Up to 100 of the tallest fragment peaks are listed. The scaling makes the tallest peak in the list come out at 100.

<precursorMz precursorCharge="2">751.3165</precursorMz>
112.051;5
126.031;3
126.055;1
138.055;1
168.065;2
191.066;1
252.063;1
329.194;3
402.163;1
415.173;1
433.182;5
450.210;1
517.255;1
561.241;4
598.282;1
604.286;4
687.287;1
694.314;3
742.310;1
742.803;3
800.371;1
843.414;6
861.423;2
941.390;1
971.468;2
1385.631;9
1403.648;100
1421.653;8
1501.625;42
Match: (-17.03)-QPSHQGS(+79.97)ISGMGPR
Confidence: secure, 98%
Modified residues: cyclisation to pyroglutamate on the N-terminus and phosphorylation on S7
Formula: C58H93N20O23PS
Theoretical neutral mass: 1500.6181 Da
Precursor error: +0.2 ppm
Matched intensity: 35%
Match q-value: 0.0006
From protein: G-protein coupled receptors family 1 profile domain-containing protein (A0A913X7H3)
Organism: Exaiptasia diaphana
Fragment ions:
y3 329.194
b4-H2O 415.173
b4 433.182
y5 517.255
b5 561.241
y12-H3PO4 2+ 598.282
y6 604.286
b7-H3PO4 687.287
prec-H2O 2+ 742.310
prec-NH3 2+ 742.803
b8-H3PO4 800.371
y9-H3PO4 843.414
y9 941.390
y10-H3PO4 971.468
prec 1501.625

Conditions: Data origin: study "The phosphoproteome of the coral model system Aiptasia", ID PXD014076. The sample comes from Exaiptasia diaphana. The digesting enzyme was trypsin. Fragment m/z values are singly charged equivalents where a charge could be assigned, and as recorded otherwise.